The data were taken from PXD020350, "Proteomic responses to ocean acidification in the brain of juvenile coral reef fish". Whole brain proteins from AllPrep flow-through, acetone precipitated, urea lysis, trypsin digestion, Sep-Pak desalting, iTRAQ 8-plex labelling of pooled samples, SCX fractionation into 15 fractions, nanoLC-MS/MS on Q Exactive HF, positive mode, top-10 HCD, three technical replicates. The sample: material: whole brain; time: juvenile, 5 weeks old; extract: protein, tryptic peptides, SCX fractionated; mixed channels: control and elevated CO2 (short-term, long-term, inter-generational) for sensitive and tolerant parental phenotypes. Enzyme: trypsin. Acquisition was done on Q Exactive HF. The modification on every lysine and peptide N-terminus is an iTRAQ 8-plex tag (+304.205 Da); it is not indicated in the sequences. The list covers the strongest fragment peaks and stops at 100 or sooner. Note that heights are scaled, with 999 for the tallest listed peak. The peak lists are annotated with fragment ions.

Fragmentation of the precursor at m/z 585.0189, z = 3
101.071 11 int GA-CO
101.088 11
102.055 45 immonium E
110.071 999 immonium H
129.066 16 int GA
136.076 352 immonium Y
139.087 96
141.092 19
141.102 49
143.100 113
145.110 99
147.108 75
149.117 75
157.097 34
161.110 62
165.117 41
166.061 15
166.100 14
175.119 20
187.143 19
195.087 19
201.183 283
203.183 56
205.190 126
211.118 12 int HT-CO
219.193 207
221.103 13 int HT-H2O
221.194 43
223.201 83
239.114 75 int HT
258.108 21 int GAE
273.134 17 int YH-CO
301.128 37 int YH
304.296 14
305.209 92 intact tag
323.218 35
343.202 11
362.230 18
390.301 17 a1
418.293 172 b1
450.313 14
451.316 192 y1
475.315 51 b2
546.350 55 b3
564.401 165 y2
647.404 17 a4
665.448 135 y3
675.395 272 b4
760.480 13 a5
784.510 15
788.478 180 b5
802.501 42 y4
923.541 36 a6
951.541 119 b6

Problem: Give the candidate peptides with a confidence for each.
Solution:
  IGAELYHTLK (confidence 0.99)

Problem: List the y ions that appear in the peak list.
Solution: y1, y2, y3 and y4.

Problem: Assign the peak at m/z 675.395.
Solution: m/z 675.395 is identified as b4, representing the first 4 residues (IGAE), charge 1+.

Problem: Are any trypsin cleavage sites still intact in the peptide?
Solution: None were missed.